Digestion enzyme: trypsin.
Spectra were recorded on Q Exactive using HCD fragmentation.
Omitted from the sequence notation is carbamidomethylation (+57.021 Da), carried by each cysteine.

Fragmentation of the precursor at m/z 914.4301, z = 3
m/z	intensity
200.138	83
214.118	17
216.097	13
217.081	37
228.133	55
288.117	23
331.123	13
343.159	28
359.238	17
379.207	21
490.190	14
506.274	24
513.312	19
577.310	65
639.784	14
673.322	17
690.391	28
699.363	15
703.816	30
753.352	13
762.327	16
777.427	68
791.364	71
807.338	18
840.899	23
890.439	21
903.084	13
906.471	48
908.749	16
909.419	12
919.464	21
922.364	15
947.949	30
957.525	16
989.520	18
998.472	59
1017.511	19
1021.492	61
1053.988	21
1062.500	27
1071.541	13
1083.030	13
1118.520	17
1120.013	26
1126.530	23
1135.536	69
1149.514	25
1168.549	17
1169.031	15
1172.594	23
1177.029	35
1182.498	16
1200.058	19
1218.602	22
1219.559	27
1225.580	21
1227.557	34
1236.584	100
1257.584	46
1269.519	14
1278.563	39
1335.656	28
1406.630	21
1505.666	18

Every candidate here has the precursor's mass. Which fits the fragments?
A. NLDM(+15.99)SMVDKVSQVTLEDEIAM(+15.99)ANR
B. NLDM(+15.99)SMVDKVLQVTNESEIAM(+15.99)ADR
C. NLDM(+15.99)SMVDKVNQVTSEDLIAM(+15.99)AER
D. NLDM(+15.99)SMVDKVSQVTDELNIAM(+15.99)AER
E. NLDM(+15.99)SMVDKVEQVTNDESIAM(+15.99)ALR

NLDM(+15.99)SMVDKVEQVTNDESIAM(+15.99)ALR (E). Matched b and y ions: 13 for A, 11 for B, 12 for C, 14 for D and 28 for E.

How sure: very high
Fragment annotation: 359.238 (y3) | 506.274 (y4) | 577.310 (y5) | 690.391 (y6) | 777.427 (y7) | 906.471 (y8) | 1021.492 (y9) | 1135.536 (y10) | 1236.584 (y11) | 1335.656 (y12) | 1017.511 (y18^2+) | 1083.030 (y19^2+) | 1126.530 (y20^2+) | 1200.058 (y21^2+) | 1257.584 (y22^2+) | 228.133 (b2) | 343.159 (b3) | 490.190 (b4) | 807.338 (b7) | 922.364 (b8) | 1149.514 (b10) | 1278.563 (b11) | 639.784 (b11^2+) | 1406.630 (b12) | 703.816 (b12^2+) | 753.352 (b13^2+) | 1118.520 (b20^2+) | 1227.557 (b22^2+) | 513.312 (y5-64) | 1071.541 (y10-64) | 1172.594 (y11-64) | 1219.559 (y11-17) | 1225.580 (y22-64^2+) | 200.138 (a2) | 908.749 (p-17^3+) | 216.097 (internal TN) | 217.081 (internal ES) | 331.123 (internal TND)